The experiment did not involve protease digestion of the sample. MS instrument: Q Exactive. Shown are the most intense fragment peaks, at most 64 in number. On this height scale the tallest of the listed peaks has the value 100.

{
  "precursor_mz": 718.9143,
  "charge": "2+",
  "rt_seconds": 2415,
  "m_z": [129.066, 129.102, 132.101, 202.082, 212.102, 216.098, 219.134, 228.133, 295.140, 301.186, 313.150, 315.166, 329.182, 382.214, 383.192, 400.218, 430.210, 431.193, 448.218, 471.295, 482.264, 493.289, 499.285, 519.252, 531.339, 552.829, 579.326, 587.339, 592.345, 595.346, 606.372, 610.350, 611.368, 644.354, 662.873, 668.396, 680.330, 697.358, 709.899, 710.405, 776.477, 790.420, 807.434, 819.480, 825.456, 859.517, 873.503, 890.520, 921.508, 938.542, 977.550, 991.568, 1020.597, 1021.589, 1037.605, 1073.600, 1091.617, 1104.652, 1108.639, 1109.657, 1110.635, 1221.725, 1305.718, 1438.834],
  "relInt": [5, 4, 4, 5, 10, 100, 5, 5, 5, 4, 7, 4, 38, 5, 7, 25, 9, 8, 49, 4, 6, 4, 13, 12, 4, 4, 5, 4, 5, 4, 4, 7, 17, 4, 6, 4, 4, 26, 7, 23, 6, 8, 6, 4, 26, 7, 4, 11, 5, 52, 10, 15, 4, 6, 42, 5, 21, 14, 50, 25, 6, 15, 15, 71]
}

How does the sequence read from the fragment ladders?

Given a precursor m/z of 718.9143 and a charge of 2+, the neutral mass equals 1435.814 Da.

y series, C-terminal end first, starting from the mass of water plus a proton (19.018):
y1 132.101: +113.083 = L/I
y2 219.134: +87.033 = S
y ion 697.358: +478.224 = a gap (residues unknown)
y ion 825.456: +128.098 = K
y ion 938.542: +113.086 = L/I
y ion 1037.605: +99.063 = V
y ion 1108.639: +71.034 = A
y ion 1221.725: +113.086 = L/I
The last y ion falls 215.10 short of MH+, which corresponds to a gap that could be N + T, or Q + S

b series, read from the N-terminus, starting from a proton (1.007):
b2 216.098: +215.091 = a gap that could be N + T, or Q + S
b3 329.182: +113.084 = L/I
b4 400.218: +71.036 = A
b5 499.285: +99.067 = V
b ion 991.568: +492.283 = a gap (residues unknown)
b ion 1104.652: +113.084 = L/I
b ion 1305.718: +201.066 = a gap that could be N + S
The last b ion falls 113.09 short of MH+ minus water, which corresponds to L/I

Between the cleavages of b 991.568 and y 697.358, by the precursor mass: 251.10 = a gap that could be H + N
Between the cleavages of b 1104.652 and y 219.134, by the precursor mass: 114.04 = N

These singly charged ions give only part of the sequence: <215.091>LAVLK<251.10>LNSL. L stands for leucine or isoleucine, which have the same mass.

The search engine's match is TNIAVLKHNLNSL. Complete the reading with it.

215.091 Da is TN, whose residues add up to 215.091.
251.10 Da is HN, whose residues add up to 251.102.
Calculated mass 1435.815 Da; observed 1435.814 Da.

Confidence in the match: 99%
Peaks accounted for: [(132.101, "y1+"), (219.134, "y2+"), (697.358, "y6+"), (825.456, "y7+"), (938.542, "y8+"), (1037.605, "y9+"), (1108.639, "y10+"), (1221.725, "y11+"), (611.368, "y11++"), (668.396, "y12++"), (216.098, "b2+"), (329.182, "b3+"), (400.218, "b4+"), (499.285, "b5+"), (991.568, "b9+"), (1104.652, "b10+"), (552.829, "b10++"), (1305.718, "b12+"), (315.166, "y3-H2O+"), (680.330, "y6-NH3+"), (921.508, "y8-NH3+"), (1091.617, "y10-NH3+"), (383.192, "b4-NH3+"), (482.264, "b5-NH3+"), (595.346, "b6-NH3+"), (859.517, "b8-H2O+"), (644.354, "b12-H2O++"), (301.186, "a3+"), (471.295, "a5+"), (710.405, "precursor-NH3++"), (202.082, "internal NS"), (228.133, "internal NI"), (493.289, "internal LKHN")]